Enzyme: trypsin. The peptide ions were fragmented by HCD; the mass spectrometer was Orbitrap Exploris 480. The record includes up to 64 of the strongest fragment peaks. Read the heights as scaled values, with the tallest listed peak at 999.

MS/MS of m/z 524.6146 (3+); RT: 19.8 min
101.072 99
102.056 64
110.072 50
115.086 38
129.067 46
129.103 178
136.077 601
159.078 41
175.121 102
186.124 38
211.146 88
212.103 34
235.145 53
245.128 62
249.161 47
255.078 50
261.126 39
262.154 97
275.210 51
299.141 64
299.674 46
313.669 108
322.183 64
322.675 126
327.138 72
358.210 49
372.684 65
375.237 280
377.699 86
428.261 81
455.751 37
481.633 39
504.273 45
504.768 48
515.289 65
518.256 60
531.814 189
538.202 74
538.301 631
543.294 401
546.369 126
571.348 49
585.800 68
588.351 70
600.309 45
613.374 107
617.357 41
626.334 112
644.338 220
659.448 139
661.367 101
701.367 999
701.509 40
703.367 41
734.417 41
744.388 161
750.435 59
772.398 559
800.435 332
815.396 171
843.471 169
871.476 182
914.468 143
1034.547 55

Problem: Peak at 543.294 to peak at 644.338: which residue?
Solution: Gap: 101.044 | Match: threonine (T) | Residue mass: 101.048

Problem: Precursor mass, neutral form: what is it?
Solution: 1570.822 Da, i.e. (m/z − 1.00728) × 3.

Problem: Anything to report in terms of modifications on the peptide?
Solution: No.

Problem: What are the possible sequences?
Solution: RLGTDTQVYYISR
Estimated probability: 0.99
Next best: none close

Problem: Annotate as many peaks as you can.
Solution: y1 at 175.121, y2 at 262.154, y3 at 375.237, y4 at 538.301, y5 at 701.367, y6 at 800.435, b4 at 428.261, b5 at 543.294, b6 at 644.338, b6++ at 322.675, b7 at 772.398, b8 at 871.476, b9 at 1034.547, y2-NH3 at 245.128, y3-NH3 at 358.210, y7-H2O++ at 455.751, b6-H2O at 626.334, b6-H2O++ at 313.669, b7-H2O++ at 377.699, a8 at 843.471, internal GT at 159.078, internal YY-CO at 299.141, internal YY at 327.138, imm. Q at 101.072, imm. Y at 136.077

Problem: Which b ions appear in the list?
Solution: b4, b5, b6, b7, b8 and b9.

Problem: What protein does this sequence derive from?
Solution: Molybdopterin oxidoreductase (C3Y92_08230, A0A4P6HPV8, Solidesulfovibrio carbinolicus), residues 225 to 237.

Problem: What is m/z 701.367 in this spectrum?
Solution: The identity of the m/z 701.367 peak is y5: the last 5 residues (YYISR), charge 1+.